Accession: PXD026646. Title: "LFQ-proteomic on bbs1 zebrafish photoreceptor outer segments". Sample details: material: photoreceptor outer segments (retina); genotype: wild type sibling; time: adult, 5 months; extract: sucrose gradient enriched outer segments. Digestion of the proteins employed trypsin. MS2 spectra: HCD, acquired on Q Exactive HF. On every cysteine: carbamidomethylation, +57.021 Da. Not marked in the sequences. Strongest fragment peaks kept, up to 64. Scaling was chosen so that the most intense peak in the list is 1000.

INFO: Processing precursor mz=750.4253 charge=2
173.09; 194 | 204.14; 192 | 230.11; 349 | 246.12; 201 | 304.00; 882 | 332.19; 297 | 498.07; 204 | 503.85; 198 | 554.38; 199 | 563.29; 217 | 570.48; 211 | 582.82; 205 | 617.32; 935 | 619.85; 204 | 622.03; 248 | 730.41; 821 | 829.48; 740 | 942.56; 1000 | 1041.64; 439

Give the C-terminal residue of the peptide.
Lysine (K).

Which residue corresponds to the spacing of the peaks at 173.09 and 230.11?
A gap of 57.02 fits glycine (G), residue mass 57.02.

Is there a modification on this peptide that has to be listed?
Modifications to report: none.

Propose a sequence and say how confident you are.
{"TAGTQVLVLGLDGAGK": "very strong, 99%"}

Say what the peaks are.
173.09 (b_2) | 204.14 (y_2) | 230.11 (b_3) | 332.19 (y_4) | 617.32 (y_7) | 730.41 (y_8) | 829.48 (y_9) | 942.56 (y_10) | 1041.64 (y_11)

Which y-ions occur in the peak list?
y2, y4, y7, y8, y9, y10 and y11.